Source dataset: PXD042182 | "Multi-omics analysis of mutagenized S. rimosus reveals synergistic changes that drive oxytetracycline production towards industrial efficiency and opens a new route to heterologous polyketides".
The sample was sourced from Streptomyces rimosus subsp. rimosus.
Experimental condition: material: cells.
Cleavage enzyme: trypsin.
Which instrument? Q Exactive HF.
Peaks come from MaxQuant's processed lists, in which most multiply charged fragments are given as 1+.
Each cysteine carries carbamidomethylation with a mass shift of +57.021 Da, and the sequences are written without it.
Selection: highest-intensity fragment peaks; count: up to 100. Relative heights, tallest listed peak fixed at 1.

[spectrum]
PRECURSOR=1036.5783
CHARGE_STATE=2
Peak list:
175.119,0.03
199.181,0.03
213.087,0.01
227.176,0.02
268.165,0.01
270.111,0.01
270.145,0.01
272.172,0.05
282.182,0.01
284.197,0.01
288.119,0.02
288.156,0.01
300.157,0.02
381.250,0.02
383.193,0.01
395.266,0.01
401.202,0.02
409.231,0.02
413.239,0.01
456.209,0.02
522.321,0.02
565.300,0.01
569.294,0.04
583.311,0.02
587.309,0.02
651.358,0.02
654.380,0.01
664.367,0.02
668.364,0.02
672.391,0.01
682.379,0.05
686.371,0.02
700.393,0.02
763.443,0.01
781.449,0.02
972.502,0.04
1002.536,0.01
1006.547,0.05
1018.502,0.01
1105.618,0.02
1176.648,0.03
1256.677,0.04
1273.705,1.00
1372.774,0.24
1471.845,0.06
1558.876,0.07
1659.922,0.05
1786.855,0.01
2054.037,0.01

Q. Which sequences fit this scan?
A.
* LLGETSVVPAVNQIELHPR, 99%

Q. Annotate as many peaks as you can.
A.
- 1273.705: y11
- 1372.774: y12
- 1558.876: y14
- 1471.845: y13
- 272.172: y2
- 1006.547: y8
- 1659.922: y15
- 682.379: b7-18
- 1256.677: y11-17
- 175.119: y1
- 1176.648: y10
- 199.181: a2
- 409.231: y3
- 227.176: b2
- 1105.618: y9
- 651.358: y5
- 781.449: b8-18
- 522.321: y4
- 300.157: LGE internal
- 700.393: b7
- 583.311: b6-18
- 288.119: GET internal
- 401.202: LGET internal
- 413.239: b4
- 268.165: VPA internal
- 270.111: GET-18 internal
- 672.391: a7
- 288.156: TSV internal
- 284.197: b3
- 270.145: TSV-18 internal

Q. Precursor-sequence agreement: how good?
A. The computed m/z is 1036.5786; the error is therefore -0.3 ppm.

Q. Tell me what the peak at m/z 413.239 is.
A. The peak at m/z 413.239 is assigned to b4, which represents the first 4 residues (LLGE), charge 1+.